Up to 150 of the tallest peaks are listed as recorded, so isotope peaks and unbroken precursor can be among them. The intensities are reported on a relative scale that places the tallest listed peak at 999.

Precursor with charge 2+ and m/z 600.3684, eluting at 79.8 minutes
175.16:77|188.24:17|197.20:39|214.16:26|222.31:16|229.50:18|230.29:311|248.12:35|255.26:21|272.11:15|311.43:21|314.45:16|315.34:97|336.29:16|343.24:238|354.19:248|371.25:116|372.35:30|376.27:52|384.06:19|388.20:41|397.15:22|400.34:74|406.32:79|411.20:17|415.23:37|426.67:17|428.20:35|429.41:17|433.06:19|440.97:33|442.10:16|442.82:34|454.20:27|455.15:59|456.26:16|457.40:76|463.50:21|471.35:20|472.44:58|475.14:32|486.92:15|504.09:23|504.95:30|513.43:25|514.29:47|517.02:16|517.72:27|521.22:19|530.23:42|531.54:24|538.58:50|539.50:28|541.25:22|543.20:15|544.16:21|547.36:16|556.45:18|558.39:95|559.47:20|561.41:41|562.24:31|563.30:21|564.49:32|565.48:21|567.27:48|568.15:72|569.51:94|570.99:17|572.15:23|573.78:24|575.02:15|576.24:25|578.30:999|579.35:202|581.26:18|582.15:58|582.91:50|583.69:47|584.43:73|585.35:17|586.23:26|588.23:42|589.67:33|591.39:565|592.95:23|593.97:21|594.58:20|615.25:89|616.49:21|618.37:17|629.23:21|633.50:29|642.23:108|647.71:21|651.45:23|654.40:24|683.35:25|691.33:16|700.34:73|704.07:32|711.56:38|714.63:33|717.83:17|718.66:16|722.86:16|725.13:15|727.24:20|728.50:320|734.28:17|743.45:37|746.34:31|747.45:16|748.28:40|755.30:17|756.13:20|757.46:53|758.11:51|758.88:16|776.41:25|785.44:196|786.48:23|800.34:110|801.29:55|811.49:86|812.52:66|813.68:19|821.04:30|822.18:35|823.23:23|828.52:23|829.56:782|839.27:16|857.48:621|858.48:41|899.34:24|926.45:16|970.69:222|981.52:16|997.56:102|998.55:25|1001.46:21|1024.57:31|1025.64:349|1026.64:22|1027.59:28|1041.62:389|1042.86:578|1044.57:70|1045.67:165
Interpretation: (tmt)-LGGTGLTPVR
How sure: 99%
Chemical formula: C50[13C]4H95N14[15N]O15; Matched intensity: 39%; From protein: Uncharacterized protein (PAPYR_4590, A0ABQ8UPS3); Residues: 380-389; Taxon: Paratrimastix pyriformis; Order taken from the database: P8-V9
Explained peaks: y1 175.16; a1 315.34; b1 343.24; y3-NH3 354.19; y3 371.25; b2 400.34; b4 558.39; b4 iso1 559.47; prec-H2O 2+ 591.39; b5 615.25; y6 642.23; b6 728.50; y7 743.45; y8 800.34; y8 iso1 801.29; b7-H2O 811.49; b7 829.56; y9 857.48; y9 iso1 858.48; a9 997.56; b9 1025.64; b9 iso1 1026.64

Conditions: Species: Paratrimastix pyriformis. Cleavage enzyme: trypsin. Which instrument and fragmentation? Orbitrap Fusion and CID. Fragments were measured at unit resolution, so match them within 0.5 m/z.